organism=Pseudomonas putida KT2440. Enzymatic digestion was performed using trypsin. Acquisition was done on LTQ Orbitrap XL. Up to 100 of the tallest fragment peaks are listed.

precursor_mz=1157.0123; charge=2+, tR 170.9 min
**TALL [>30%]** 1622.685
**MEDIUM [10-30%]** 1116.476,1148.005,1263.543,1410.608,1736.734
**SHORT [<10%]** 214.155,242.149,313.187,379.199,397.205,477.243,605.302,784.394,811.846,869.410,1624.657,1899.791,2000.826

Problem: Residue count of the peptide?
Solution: Number of residues: 21.

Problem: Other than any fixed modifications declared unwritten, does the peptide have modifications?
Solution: Yes, record carbamidomethylation on C12.

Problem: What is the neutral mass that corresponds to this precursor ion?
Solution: Multiplying (m/z − 1.00728) by 2 gives a neutral mass of 2312.010 Da.

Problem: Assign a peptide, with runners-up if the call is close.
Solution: QLATYNPDFFSC[Carbamidomethyl]TYGAGGSTR (99%)

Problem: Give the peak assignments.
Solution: 477.24 y5+; 605.30 y7+ +GA; 869.41 y9+ +TY; 1116.48 y11+ +SC[Carbamidomethyl]; 1263.54 y12+ +F; 1410.61 y13+ +F; 1622.69 y15+ +PD; 811.85 y15++; 1736.73 y16+ +N; 1899.79 y17+ +Y; 2000.83 y18+ +T; 242.15 b2+ +QL; 313.19 b3+ +A; 397.21 b4-NH3+; 214.16 a2+; 1148.01 p-H2O++

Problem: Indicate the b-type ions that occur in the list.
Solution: b2 and b3.

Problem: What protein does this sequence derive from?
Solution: Methylenetetrahydrofolate reductase (metF, Q88D51), residues 43 to 63.

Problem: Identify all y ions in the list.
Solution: y5, y7, y9, y11, y12, y13, y15, y16, y17 and y18.

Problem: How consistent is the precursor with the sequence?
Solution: The mass error is -2.9 ppm, as the calculated m/z is 1157.0157.